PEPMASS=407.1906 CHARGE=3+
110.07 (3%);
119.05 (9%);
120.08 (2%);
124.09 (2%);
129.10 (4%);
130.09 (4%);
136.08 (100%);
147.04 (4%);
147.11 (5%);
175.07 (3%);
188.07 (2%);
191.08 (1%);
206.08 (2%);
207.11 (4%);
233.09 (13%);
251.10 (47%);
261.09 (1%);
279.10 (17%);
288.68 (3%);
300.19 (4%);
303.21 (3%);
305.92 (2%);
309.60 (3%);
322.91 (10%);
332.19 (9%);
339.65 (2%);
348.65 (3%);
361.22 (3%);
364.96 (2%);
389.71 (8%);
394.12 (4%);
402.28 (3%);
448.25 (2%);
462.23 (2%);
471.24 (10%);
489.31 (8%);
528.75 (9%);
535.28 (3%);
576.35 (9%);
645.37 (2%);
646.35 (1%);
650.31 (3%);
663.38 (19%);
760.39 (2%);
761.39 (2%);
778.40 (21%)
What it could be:
  YDYDSSSVRK - 0.99
Mods: none | Theoretical neutral mass: 1218.5517 Da | Share of listed intensity explained: 78% | Backbone bonds with an ion: 9 of 9 | Measured neutral mass: 1218.550 Da | Residues whose order the peaks leave open: none
Fragment ions:
110.07 (3%) ?;
119.05 (9%) ?;
120.08 (2%) ?;
124.09 (2%) ?;
129.10 (4%) y_1-H2O+;
130.09 (4%) y_1-NH3+;
136.08 (100%) Y immonium;
147.04 (4%) ?;
147.11 (5%) y_1+;
175.07 (3%) internal-SS;
188.07 (2%) ?;
191.08 (1%) ?;
206.08 (2%) ?;
207.11 (4%) ?;
233.09 (13%) ?;
251.10 (47%) a_2+;
261.09 (1%) b_2-H2O+;
279.10 (17%) b_2+;
288.68 (3%) y_5++;
300.19 (4%) ?;
303.21 (3%) y_2+;
305.92 (2%) ?;
309.60 (3%) ?;
322.91 (10%) ?;
332.19 (9%) y_6++;
339.65 (2%) ?;
348.65 (3%) ?;
361.22 (3%) ?;
364.96 (2%) ?;
389.71 (8%) y_7++;
394.12 (4%) internal-DYD;
402.28 (3%) y_3+;
448.25 (2%) ?;
462.23 (2%) y_8-H2O++;
471.24 (10%) y_8++;
489.31 (8%) y_4+;
528.75 (9%) y_9++;
535.28 (3%) ?;
576.35 (9%) y_5+;
645.37 (2%) y_6-H2O+;
646.35 (1%) y_6-NH3+;
650.31 (3%) ?;
663.38 (19%) y_6+;
760.39 (2%) y_7-H2O+;
761.39 (2%) ?;
778.40 (21%) y_7+

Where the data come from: Sample origin: Homo sapiens. Sample conditions: material: colorectal tissue, microdissected cells (FFPE); clinical group: normal mucosa. The digestion used trypsin. MS2 fragmentation method: HCD.